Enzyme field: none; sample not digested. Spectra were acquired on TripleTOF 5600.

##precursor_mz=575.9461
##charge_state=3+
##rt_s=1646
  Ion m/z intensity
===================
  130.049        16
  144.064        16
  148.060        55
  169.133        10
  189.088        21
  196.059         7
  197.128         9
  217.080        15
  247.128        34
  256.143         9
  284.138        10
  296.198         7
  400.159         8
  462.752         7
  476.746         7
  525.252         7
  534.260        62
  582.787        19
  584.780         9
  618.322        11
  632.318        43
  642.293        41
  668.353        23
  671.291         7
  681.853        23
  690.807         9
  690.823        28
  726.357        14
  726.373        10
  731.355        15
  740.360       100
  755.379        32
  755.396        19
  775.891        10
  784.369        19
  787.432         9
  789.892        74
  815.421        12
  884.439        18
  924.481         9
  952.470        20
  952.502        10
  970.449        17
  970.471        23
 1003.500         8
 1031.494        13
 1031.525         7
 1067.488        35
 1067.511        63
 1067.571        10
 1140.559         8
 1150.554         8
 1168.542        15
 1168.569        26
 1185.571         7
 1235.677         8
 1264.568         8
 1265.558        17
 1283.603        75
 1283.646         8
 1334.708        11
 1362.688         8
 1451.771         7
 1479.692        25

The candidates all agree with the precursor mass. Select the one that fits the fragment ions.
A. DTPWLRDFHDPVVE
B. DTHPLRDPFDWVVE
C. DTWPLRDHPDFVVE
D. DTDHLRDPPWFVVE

A
b and y ions matched: 14 for A, 8 for B, 9 for C and 8 for D.

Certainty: 99%
Peak identities:
  148.060 y1
  247.128 y2
  755.379 y12(2+)
  217.080 b2
  884.439 b7
  1031.494 b8
  1168.542 b9
  584.780 b9(2+)
  1283.603 b10
  642.293 b10(2+)
  690.823 b11(2+)
  1479.692 b12
  740.360 b12(2+)
  789.892 b13(2+)
  130.049 y1-H2O
  1150.554 b9-H2O
  1265.558 b10-H2O
  731.355 b12-H2O(2+)
  189.088 a2
  1003.500 a8
  1140.559 a9
  169.133 int. PV-CO
  197.128 int. PV
  256.143 int. PW-CO
  284.138 int. PW
  296.198 int. PVV
  400.159 int. DFH
  668.353 int. PWLRD
  815.421 int. PWLRDF